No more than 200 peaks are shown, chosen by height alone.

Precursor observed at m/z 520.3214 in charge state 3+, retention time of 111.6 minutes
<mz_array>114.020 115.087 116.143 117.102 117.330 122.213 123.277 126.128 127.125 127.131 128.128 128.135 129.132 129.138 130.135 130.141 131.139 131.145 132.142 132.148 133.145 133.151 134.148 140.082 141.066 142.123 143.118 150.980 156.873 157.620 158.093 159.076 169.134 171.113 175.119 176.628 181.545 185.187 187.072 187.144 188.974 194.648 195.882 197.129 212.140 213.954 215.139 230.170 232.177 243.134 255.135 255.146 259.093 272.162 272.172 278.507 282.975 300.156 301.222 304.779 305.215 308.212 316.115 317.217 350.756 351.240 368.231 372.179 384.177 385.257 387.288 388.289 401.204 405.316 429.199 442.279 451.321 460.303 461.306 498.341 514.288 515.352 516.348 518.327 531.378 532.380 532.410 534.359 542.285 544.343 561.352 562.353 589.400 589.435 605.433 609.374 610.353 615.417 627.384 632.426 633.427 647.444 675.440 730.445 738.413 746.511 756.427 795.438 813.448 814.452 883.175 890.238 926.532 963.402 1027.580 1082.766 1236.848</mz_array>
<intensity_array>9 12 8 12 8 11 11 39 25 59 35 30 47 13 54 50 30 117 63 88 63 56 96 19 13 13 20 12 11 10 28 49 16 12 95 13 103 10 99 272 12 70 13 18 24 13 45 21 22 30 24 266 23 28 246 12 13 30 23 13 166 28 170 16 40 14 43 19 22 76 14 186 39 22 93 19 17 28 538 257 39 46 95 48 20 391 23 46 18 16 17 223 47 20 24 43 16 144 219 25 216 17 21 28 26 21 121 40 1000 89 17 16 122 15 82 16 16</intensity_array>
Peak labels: 175.119 y1 +R, 272.172 y2 +P, 385.257 y3 +L, 498.341 y4 +L, 627.384 y5 +E, 756.427 y6 +E, 813.448 y7 +G, 926.532 y8 +L, 1027.580 y9 +T, 730.445 y10 2+ +K[TMTpro], 532.380 b2 +VK[TMTpro], 633.427 b3 +T, 317.217 b3 2+, 746.511 b4 +L, 158.093 y1-NH3, 255.146 y2-NH3, 368.231 y3-NH3, 609.374 y5-H2O, 610.353 y5-NH3, 738.413 y6-H2O, 795.438 y7-H2O, 515.352 b2-NH3, 615.417 b3-H2O, 308.212 b3-H2O 2+, 605.433 a3, 143.118 int(LG-CO), 159.076 int(GE-CO), 171.113 int(LG), 187.072 int(GE), 187.144 int(TL-CO), 197.129 int(TL-H2O), 215.139 int(TL), 243.134 int(EL), 259.093 int(EE), 272.162 int(TLG), 300.156 int(LGE), 316.115 int(GEE), 372.179 int(EEL), 401.204 int(TLGE), 429.199 int(LGEE), 516.348 int(K[TMTpro]T-H2O), 534.359 int(K[TMTpro]T), 647.444 int(K[TMTpro]TL), 305.215 whole tag, 126.128 tag reporter, 127.125 tag reporter, 127.131 tag reporter, 128.128 tag reporter, 128.135 tag reporter, 129.132 tag reporter, 129.138 tag reporter, 130.135 tag reporter, 130.141 tag reporter, 131.139 tag reporter, 131.145 tag reporter, 132.142 tag reporter, 132.148 tag reporter, 133.145 tag reporter, 133.151 tag reporter, 134.148 tag reporter, 814.452 y7 isotope
Matches:
  VK[TMTpro]TLGEELLPR [very strong]
PTMs: a TMTpro tag on K2 | Molecular formula: C64[13C]7H124N16[15N]2O20 | Calculated mass: 1557.9415 Da | Error: +0.6 ppm | Matched intensity: 74% | Cleavages seen: 10 of 10 | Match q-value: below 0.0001 | Source protein: Huntingtin-interacting protein 1 (Hip1, Q8VD75) | Location: 752-762 | Order not fixed by the main ion series: none

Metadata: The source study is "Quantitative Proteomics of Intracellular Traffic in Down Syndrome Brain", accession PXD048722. Taxonomy: Mus musculus. Recorded for this sample: strain: Ts65Dn x B6C3F1 offspring; material: cerebral cortex synaptic fraction; extract: Triton-insoluble synaptic fraction. Peptides were produced with trypsin as the protease. Acquired on Orbitrap Fusion.